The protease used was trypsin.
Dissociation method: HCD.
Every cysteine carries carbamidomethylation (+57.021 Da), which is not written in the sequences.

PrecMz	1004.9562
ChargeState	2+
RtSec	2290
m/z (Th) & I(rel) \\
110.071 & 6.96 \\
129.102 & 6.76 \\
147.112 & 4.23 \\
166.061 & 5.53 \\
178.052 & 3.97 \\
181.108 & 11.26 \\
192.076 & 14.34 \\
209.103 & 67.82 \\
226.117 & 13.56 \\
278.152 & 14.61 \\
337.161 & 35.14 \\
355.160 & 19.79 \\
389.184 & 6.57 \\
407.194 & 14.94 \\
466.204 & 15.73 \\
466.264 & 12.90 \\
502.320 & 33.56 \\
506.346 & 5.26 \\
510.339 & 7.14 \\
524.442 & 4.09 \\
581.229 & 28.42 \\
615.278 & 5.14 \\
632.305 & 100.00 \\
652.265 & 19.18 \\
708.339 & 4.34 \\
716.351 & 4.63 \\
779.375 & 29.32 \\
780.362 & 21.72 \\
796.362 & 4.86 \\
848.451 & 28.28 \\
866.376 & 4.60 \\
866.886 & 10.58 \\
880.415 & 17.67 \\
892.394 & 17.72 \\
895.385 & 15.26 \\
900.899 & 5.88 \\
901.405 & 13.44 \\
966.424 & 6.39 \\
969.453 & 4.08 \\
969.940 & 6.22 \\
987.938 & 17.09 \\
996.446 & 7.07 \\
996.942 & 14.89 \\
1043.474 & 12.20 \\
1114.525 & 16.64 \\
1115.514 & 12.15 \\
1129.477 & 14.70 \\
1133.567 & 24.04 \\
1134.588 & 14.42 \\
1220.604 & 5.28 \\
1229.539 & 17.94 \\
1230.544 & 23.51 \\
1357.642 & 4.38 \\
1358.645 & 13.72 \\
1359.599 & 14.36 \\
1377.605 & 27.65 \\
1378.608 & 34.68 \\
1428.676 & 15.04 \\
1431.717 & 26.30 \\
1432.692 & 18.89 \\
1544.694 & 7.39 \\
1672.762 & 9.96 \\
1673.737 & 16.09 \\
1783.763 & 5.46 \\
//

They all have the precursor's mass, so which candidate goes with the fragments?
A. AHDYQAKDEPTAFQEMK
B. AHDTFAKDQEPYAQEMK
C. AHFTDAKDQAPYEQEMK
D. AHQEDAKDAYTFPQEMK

Answer: D
Matches among the b and y ions: 7 for A, 7 for B, 7 for C and 26 for D.

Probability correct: 0.99
Fragment annotation: y5 632.305 | b2 209.103 | b3 337.161 | b12 isotope 1378.608 | y6 779.375 | b5 581.229 | b12 1377.605 | b11 1230.544 | b7 780.362 | int(PQE) 355.160 | b6 652.265 | y10 1229.539 | y15-17^2+ 892.394 | y7 880.415 | y9 1114.525 | b4 466.204 | b8 895.385 | y12 1428.676 | y3 407.194 | parent-17^2+ isotope 996.942 | b10 1129.477 | y2 278.152 | b12-18 1359.599 | int(PQ) 226.117 | y8 1043.474 | a2 181.108 | y14 1672.762 | parent-17^2+ 996.446 | immonium H 110.071 | y1-18 129.102 | y3-18 389.184 | b9 966.424 | y15^2+ 900.899 | y15-17 1783.763 | y10^2+ 615.278 | b15^2+ 866.376 | y11 1357.642 | y1 147.112